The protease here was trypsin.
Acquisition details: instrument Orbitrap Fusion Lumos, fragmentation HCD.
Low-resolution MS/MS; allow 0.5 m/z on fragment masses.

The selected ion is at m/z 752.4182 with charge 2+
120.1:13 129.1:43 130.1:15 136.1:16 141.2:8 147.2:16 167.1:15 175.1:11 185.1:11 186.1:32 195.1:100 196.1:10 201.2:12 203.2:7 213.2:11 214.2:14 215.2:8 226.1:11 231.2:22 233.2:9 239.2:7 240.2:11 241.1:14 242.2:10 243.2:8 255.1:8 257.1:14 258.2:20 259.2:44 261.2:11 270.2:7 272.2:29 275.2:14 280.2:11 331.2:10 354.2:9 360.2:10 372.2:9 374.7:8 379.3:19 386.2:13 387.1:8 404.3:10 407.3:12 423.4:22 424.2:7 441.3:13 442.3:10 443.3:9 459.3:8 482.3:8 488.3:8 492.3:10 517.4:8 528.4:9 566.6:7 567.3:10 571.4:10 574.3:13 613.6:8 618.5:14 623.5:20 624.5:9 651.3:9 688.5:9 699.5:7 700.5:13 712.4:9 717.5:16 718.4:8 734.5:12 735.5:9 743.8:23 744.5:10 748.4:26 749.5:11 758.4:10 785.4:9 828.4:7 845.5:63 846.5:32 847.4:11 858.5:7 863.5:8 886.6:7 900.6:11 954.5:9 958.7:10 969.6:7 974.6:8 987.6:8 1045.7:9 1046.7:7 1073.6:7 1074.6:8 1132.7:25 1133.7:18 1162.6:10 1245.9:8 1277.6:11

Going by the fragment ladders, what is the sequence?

The precursor at m/z 752.4182 with charge 2+ has a neutral mass of 1502.822 Da.

From a start of water plus a proton (19.018), the y ions read from the C-terminal end:
y1 147.2: +128.2 = K/Q
y2 275.2: +128.0 = K/Q
y3 404.3: +129.1 = E
y4 517.4: +113.1 = L/I
y5 618.5: +101.1 = T
y6 717.5: +99.0 = V
y7 845.5: +128.0 = K/Q
y8 958.7: +113.2 = L/I
y9 1045.7: +87.0 = S
y10 1132.7: +87.0 = S
y11 1245.9: +113.2 = L/I
End of the y ladder to MH+: 257.9 = a gap consistent with E + E

Reading the b ions from the N-terminus, with a proton (1.007) as the start:
b2 259.2: +258.2 = a gap consistent with E + E
b3 372.2: +113.0 = L/I
b4 459.3: +87.1 = S
b 886.6: +427.3 = a stretch of undetermined residues
b 987.6: +101.0 = T

Reading, N- to C-terminus: <gap 258.2>LSSL(K/Q)VTLE(K/Q)(K/Q) (unresolved stretches are given as masses). Leu and Ile weigh the same, so both are written L.

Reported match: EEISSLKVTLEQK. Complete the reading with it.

- EE: calculated 258.085, observed 258.2
The peptide's calculated mass is 1502.819 Da.

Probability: 0.99
Interpreted peaks: 129.1 -> y1-H2O; 147.2 -> y1; 231.2 -> a2; 241.1 -> b2-H2O; 258.2 -> y2-NH3; 259.2 -> b2; 275.2 -> y2; 354.2 -> b3-H2O; 372.2 -> b3; 386.2 -> y3-H2O; 404.3 -> y3; 423.4 -> y7++; 441.3 -> b4-H2O; 459.3 -> b4; 517.4 -> y4; 528.4 -> b5-H2O; 618.5 -> y5; 623.5 -> y11++; 699.5 -> y6-H2O; 700.5 -> y6-NH3; 717.5 -> y6; 718.4 -> y6 isotope; 743.8 -> precursor-H2O++; 828.4 -> y7-NH3; 845.5 -> y7; 846.5 -> y7 isotope; 858.5 -> a8; 886.6 -> b8; 958.7 -> y8; 969.6 -> b9-H2O; 987.6 -> b9; 1045.7 -> y9; 1046.7 -> y9 isotope; 1132.7 -> y10; 1133.7 -> y10 isotope; 1245.9 -> y11